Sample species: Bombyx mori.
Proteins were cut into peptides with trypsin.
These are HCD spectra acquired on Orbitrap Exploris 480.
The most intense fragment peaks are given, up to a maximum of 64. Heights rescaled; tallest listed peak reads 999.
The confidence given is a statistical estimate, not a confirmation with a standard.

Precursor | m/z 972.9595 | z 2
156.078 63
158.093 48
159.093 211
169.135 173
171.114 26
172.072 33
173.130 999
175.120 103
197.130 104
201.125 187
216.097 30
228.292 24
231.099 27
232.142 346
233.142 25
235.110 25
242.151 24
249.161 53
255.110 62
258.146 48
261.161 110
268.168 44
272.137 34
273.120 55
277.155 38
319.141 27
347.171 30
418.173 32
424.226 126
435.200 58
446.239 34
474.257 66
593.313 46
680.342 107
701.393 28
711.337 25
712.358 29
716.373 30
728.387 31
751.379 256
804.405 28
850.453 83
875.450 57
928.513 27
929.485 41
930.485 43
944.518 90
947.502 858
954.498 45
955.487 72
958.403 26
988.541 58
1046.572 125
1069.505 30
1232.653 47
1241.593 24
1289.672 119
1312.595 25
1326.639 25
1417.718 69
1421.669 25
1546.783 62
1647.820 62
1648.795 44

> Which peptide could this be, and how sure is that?
C(+57.02)HTEQGWVPVASFVDGR
How sure: high, 99%
Close rivals: nothing close

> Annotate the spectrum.
- y1-NH3, 158.093
- imm(W), 159.093
- int VP-CO, 169.135
- int VA, 171.114
- y1, 175.120
- int VP, 197.130
- int TE, 231.099
- y2, 232.142
- int SF, 235.110
- int VAS, 258.146
- int PVA, 268.168
- y3, 347.171
- y4, 446.239
- y9^2, 474.257
- y5, 593.313
- y6, 680.342
- y7, 751.379
- y8, 850.453
- y9-H2O, 929.485
- y9-NH3, 930.485
- y9, 947.502
- y10, 1046.572
- y11, 1232.653
- y12, 1289.672
- y14, 1546.783
- y15, 1647.820